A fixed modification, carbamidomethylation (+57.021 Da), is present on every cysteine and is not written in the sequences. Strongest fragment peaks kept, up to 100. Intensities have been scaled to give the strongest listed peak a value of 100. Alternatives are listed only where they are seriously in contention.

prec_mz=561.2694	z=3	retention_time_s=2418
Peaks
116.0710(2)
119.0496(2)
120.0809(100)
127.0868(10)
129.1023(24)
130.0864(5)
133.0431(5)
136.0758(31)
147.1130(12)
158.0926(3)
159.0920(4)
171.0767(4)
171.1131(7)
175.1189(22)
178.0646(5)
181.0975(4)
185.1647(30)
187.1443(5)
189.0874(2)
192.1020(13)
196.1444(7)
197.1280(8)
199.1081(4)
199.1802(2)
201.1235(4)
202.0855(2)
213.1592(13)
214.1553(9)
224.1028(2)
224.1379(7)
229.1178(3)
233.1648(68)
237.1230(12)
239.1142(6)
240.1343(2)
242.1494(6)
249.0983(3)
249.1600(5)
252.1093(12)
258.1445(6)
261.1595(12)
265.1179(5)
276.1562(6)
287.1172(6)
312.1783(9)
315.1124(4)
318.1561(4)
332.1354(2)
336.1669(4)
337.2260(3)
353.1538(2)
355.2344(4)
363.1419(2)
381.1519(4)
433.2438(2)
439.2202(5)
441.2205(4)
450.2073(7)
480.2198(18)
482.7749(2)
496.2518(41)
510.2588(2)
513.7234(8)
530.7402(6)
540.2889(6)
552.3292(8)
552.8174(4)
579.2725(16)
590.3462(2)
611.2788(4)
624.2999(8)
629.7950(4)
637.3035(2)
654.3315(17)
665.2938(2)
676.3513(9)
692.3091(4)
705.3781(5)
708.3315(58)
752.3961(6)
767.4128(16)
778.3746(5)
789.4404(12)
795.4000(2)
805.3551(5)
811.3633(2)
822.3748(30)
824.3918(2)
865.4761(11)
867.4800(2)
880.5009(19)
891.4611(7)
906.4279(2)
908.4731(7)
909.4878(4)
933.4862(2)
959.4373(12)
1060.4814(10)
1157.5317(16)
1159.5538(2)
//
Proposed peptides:
- FIYTPTHNPDGTYR | 0.99
Modified residues: none | Elemental formula: C77H108N20O23 | Calculated mass: 1680.7896 Da | Mass error: -1.9 ppm | Backbone bonds with an ion: 10 of 13 | From protein: Uncharacterized protein (DPMN_101636, A0A9D4RA92) | Protein positions: 8-21 | Residues the ladder does not order: F1-I2, G11-Y13
Fragment ions: [(120.08, "imm F"), (233.16, "a2+"), (708.33, "y6+"), (496.25, "y4+"), (136.08, "imm Y"), (822.37, "y7+"), (175.12, "y1+"), (480.22, "y8++"), (579.27, "y10++"), (1157.53, "y10+"), (959.44, "y8+"), (261.16, "b2+"), (237.12, "int YT-CO"), (252.11, "int HN"), (1060.48, "y9+"), (450.21, "int PTHN"), (171.11, "int TP-CO"), (239.11, "int TH"), (530.74, "y9++"), (805.36, "y7-NH3+"), (265.12, "int YT"), (199.11, "int TP"), (629.80, "y11++"), (336.17, "int PTH"), (181.10, "int TP-H2O"), (611.28, "y5+"), (318.16, "int PTH-H2O"), (158.09, "y1-NH3+")]

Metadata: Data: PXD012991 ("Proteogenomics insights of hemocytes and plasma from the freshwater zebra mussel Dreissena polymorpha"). This sample is of Dreissena polymorpha origin. Protein cleavage by trypsin. Measurements were performed with Q Exactive as the instrument.